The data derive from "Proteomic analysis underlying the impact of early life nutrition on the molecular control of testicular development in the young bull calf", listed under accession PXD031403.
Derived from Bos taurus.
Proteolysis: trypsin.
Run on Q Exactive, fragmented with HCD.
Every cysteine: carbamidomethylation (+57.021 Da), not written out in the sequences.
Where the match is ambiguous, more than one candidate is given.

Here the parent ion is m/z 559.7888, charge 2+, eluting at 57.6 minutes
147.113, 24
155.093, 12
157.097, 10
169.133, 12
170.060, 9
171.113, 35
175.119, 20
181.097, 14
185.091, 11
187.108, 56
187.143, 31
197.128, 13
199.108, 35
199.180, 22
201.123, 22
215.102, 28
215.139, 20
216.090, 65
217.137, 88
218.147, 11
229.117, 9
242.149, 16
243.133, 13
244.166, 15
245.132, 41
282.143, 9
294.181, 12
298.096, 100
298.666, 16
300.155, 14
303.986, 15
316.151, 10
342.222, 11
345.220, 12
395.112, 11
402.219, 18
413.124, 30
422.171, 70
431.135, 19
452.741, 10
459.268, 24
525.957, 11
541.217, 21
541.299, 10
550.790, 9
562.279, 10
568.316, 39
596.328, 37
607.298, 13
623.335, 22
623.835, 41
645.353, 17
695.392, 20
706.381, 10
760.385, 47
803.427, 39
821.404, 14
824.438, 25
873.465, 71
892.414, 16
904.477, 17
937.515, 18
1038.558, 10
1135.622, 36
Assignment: DVTPVDFTPK (prob. 99%)
Modifications: none
Elemental formula: C51H79N11O17
Monoisotopic mass: 1117.5655 Da
Share of listed intensity explained: 15%
Protein: G patch domain-containing protein 1 (GPATCH1, Q24K12)
Location: 221-230
Neutral mass: 1117.563 Da
Residues the ladder does not order: D1-V2, V5-T8
Matched peaks: 147.113 (y_1) | 187.108 (a_2) | 215.102 (b_2) | 244.166 (y_2) | 316.151 (b_3) | 402.219 (y_7 2+) | 452.741 (y_8 2+) | 550.790 (precursor-H2O 2+) | 706.381 (y_6) | 803.427 (y_7) | 904.477 (y_8)
Another precursor seems to contribute: TPTLQPTLEVHNGLR (3+), giving 175.119 (y_1) | 199.108 (b_2) | 300.155 (b_3) | 459.268 (y_4) | 541.299 (b_5) | 596.328 (y_5) | 695.392 (y_6) | 824.438 (y_7) | 937.515 (y_8) | 1135.622 (y_10)